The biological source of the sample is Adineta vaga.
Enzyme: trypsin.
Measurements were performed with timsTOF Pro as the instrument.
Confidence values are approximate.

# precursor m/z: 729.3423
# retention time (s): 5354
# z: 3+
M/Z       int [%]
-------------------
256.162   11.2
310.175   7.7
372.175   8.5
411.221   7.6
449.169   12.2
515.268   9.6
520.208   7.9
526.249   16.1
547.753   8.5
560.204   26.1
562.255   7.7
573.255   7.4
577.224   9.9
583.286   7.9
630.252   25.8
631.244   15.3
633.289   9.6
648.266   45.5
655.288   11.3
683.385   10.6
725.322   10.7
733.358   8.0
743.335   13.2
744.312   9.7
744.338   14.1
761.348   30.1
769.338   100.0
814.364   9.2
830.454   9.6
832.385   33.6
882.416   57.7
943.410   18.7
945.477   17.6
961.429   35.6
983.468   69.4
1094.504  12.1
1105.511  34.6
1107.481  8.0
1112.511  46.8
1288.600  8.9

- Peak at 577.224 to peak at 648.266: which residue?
  Taking the difference yields 71.042, in agreement with alanine (A), residue mass 71.037.

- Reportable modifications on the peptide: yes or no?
  None to report.

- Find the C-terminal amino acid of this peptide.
  It is lysine (K).

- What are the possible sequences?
  QAFDDAIAELETLNEDTYK
Posterior probability: 0.99

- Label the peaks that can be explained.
  310.175 y2 | 411.221 y3 | 526.249 y4 | 655.288 y5 | 769.338 y6 | 882.416 y7 | 983.468 y8 | 1112.511 y9 | 577.224 b5 | 648.266 b6 | 761.348 b7 | 832.385 b8 | 961.429 b9 | 1094.504 y9-H2O | 547.753 y9-H2O 2+ | 560.204 b5-NH3 | 630.252 b6-H2O | 631.244 b6-NH3 | 743.335 b7-H2O | 744.312 b7-NH3 | 814.364 b8-H2O | 943.410 b9-H2O | 372.175 int ELE | 449.169 int AFDD

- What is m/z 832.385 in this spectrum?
  mz=832.385; ion=b8; description=the first 8 residues (QAFDDAIA), charge 1+

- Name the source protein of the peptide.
  14-3-3 protein epsilon (EDS130_LOCUS43779, A0A815UI72, Adineta ricciae), residues 461 to 479 (not unique: other genes encoding it, 2).